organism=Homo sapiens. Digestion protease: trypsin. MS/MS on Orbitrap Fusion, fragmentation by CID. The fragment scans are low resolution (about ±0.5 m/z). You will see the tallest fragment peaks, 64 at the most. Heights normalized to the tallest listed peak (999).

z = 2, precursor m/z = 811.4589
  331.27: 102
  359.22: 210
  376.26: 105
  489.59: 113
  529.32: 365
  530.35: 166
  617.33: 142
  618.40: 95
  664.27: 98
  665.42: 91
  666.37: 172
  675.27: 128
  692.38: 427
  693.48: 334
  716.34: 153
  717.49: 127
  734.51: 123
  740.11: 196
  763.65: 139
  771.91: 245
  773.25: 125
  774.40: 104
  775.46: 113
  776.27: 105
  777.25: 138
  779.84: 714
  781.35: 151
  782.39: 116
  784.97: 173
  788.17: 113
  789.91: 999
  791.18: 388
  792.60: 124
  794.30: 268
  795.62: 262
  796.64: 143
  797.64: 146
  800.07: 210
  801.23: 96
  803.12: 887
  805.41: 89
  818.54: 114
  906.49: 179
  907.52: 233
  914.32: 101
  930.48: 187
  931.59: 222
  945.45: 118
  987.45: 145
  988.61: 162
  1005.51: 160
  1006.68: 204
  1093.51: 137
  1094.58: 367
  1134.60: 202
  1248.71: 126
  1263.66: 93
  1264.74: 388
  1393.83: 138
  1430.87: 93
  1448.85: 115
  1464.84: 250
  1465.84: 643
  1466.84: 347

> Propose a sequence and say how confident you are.
[TMT6plex]-EK[Acetyl]YLTVQNTVR (firm, 99%)

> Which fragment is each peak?
692.38 b_3, 529.32 b_2, 359.22 b_1, 930.48 y_8, 906.49 b_5, 530.35 b_2 isotope, 988.61 b_6-NH3, 1005.51 b_6, 716.34 y_6, 617.33 y_5, 1093.51 y_9, 675.27 b_3-NH3, 331.27 a_1, 1263.66 y_10, 805.41 b_4